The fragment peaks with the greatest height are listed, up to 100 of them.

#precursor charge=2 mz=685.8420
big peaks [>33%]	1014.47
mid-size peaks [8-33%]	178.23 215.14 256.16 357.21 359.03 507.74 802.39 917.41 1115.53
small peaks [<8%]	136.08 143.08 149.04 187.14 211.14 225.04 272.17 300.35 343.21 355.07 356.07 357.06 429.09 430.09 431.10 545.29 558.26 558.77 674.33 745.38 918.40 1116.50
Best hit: AALTPDGAEAMAPR
Estimated confidence: 0.99
Not ruled out: nothing close
Mods: none
Calculated mass: 1369.6660 Da
Bonds covered: 10 of 13
Peak annotations: 143.08 b2, 215.14 internal LT, 256.16 b3, 272.17 y2, 343.21 y3, 357.21 b4, 507.74 y10++, 545.29 y5, 558.26 y11++, 674.33 y6, 745.38 y7, 802.39 y8, 917.41 y9, 1014.47 y10, 1115.53 y11

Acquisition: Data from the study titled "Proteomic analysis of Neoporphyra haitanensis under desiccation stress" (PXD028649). organism=Pyropia haitanensis. The sample: material: thalli; treatment: desiccation to 5% relative water content. Cleavage enzyme: trypsin. The spectra come from Orbitrap Fusion Lumos, and fragmentation was by HCD.